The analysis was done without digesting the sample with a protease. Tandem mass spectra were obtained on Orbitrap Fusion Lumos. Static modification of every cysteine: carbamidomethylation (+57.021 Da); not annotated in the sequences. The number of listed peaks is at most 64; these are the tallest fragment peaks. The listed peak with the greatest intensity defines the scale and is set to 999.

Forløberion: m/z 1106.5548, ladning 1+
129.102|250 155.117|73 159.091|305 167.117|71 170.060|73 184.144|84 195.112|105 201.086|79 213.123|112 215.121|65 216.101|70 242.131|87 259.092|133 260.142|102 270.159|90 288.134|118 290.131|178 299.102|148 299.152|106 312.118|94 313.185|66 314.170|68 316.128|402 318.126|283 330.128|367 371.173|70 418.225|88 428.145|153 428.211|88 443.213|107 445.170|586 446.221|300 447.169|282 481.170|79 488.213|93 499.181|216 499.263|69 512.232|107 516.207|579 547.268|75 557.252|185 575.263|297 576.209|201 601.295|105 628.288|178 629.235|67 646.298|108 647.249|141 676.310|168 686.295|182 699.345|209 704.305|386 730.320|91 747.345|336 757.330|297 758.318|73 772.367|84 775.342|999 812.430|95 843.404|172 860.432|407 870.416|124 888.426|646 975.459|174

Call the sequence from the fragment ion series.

The precursor m/z of 1106.5548 at charge 1+ translates to a neutral mass of 1105.548 Da.

b fragments, read from the N-terminus, starting with one proton (1.007):
b2 260.142: +259.135 = a gap (could be K + M, in either order)
b3 446.221: +186.079 = W
b4 575.263: +129.042 = E
b5 704.305: +129.042 = E
b6 775.342: +71.037 = A
b7 888.426: +113.084 = L/I
b8 975.459: +87.033 = S
From the end of the b ladder to the whole peptide (MH+, less water): 113.09 = L/I

These singly charged ions give only part of the sequence: [259.135 Da]WEEALSL. Each L may be isoleucine.

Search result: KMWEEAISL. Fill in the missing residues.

259.135 Da is KM, whose residues add up to 259.135.
Total: 1105.548 Da calculated, 1105.548 Da from the precursor.

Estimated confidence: 99%
Matched peaks: {"159.091": "imm(W)", "260.142": "b2", "312.118": "internal-EEA-H2O", "314.170": "internal-EAI", "330.128": "internal-EEA", "418.225": "a3", "443.213": "internal-EEAI", "445.170": "internal-WEE", "446.221": "b3", "447.169": "internal-MWE", "516.207": "internal-WEEA", "547.268": "a4", "557.252": "b4-H2O", "575.263": "b4", "576.209": "internal-MWEE", "676.310": "a5", "686.295": "b5-H2O", "704.305": "b5", "747.345": "a6", "757.330": "b6-H2O", "758.318": "b6-NH3", "775.342": "b6", "860.432": "a7", "870.416": "b7-H2O", "888.426": "b7", "975.459": "b8"}